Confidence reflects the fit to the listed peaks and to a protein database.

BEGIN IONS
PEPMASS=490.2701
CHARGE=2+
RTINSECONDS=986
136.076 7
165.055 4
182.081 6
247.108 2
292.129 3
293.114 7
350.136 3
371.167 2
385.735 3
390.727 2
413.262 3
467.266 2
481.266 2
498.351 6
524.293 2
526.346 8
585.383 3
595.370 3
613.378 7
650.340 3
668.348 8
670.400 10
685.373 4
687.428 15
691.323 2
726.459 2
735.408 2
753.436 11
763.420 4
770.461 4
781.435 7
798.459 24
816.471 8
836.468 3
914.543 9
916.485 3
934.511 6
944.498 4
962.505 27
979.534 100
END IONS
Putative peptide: RKQISGQY (99%)
Formula: C42H70N14O13
Share of listed intensity explained: 62%
Cleavages seen: 5 of 7
Measured neutral mass: 978.526 Da
Identified fragments: {"136.076": "Y immonium", "182.081": "y1", "292.129": "y2-18", "293.114": "y2-17", "350.136": "y3-17", "390.727": "b7-18(2+)", "413.262": "b3", "481.266": "prec-18(2+)", "498.351": "a4", "526.346": "b4", "585.383": "a5", "595.370": "b5-18", "613.378": "b5", "670.400": "b6", "770.461": "a7", "781.435": "b7-17", "798.459": "b7", "979.534": "prec"}

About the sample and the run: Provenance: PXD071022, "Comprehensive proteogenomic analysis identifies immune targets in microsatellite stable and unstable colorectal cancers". Organism(s): Homo sapiens. Conditions of this sample: material: primary tumor tissue (colon); clinical group: colorectal adenocarcinoma; extract: HLA class I peptides (W6/32 immunoprecipitation). Was there a digestion step? No, the peptides were measured without protease treatment. Spectrometer: Orbitrap Ascend.